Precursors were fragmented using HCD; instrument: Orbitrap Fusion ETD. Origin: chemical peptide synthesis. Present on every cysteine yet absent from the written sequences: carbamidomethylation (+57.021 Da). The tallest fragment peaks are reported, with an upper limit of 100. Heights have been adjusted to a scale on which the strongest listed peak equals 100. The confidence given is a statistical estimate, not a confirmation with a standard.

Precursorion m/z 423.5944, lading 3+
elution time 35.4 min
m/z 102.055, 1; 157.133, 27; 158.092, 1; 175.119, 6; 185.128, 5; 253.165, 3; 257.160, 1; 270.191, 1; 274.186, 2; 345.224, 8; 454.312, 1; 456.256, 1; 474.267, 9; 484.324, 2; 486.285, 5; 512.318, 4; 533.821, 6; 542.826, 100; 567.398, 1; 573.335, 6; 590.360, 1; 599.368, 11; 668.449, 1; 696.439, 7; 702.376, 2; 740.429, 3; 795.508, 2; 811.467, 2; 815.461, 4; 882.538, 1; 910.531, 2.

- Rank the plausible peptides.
  #1 AILRIEVEAVR (prob. 0.99)

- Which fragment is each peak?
  102.055 is imm E, 157.133 is a2, 158.092 is y1-NH3, 175.119 is y1, 185.128 is b2, 257.160 is y2-NH3, 270.191 is int LR, 274.186 is y2, 345.224 is y3, 454.312 is b4, 456.256 is y4-H2O, 474.267 is y4, 486.285 is y8^2+, 512.318 is int LRIE, 533.821 is y9-H2O^2+, 542.826 is y9^2+, 567.398 is b5, 573.335 is y5, 590.360 is y10-H2O^2+, 599.368 is y10^2+, 668.449 is a6, 696.439 is b6, 702.376 is y6, 795.508 is b7, 815.461 is y7

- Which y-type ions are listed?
  y1, y2, y3, y4, y5, y6, y7, y8, y9 and y10.

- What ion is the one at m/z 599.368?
  The ion y10^2+ gives the peak at m/z 599.368; it corresponds to the last 10 residues (ILRIEVEAVR), charge 2+.

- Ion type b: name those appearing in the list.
  b2, b4, b5, b6 and b7.